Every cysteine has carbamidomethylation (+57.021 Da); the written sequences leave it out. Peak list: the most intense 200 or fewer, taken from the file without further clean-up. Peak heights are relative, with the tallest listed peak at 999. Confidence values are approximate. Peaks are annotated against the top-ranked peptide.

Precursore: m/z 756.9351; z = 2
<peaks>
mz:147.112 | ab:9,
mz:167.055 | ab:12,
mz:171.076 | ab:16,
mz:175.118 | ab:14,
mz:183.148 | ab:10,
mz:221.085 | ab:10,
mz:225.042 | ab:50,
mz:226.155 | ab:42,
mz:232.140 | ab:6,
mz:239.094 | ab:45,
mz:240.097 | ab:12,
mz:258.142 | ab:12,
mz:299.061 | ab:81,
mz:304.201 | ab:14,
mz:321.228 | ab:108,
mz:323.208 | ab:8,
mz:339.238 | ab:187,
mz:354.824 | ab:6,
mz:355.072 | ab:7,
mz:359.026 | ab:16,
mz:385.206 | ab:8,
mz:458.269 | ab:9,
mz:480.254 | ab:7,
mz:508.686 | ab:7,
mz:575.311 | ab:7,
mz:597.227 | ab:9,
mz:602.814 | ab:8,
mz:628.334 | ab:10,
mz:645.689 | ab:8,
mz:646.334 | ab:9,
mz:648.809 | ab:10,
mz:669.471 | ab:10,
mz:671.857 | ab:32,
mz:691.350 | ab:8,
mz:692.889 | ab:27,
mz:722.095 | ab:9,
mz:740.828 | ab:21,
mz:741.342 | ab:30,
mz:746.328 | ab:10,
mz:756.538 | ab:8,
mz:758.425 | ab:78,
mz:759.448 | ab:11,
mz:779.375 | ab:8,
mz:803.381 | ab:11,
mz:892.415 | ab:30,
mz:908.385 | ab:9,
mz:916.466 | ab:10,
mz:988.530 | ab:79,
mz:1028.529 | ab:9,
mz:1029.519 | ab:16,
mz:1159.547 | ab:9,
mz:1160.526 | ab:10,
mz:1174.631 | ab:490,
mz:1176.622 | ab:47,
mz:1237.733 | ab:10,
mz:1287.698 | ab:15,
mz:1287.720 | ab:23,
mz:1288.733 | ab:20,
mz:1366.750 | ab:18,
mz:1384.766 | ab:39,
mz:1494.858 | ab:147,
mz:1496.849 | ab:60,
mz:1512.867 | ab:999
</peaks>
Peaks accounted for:
- y1, 147.112
- b2, 226.155
- y2-H2O, 258.142
- b3-H2O, 321.228
- b3, 339.238
- y5, 575.311
- y6-H2O, 628.334
- y6, 646.334
- y13++, 692.889
- y11, 1174.631
- y12, 1287.720
- y12 isotope, 1288.733
- b13, 1366.750
- y13, 1384.766
- precursor, 1512.867
Likeliest peptide: KPIP(ox)STVKAGELEK
Probability correct: 0.35
Observed mass: 1511.856 Da

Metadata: The biological source of the sample is Homo sapiens. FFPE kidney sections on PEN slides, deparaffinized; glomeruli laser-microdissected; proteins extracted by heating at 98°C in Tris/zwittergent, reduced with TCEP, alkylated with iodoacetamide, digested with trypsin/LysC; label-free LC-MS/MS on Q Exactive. Conditions of this sample: material: kidney glomeruli (laser-microdissected, FFPE biopsy); clinical group: minimal change disease. Enzymatic digestion was performed using trypsin. Analysis was carried out on Q Exactive.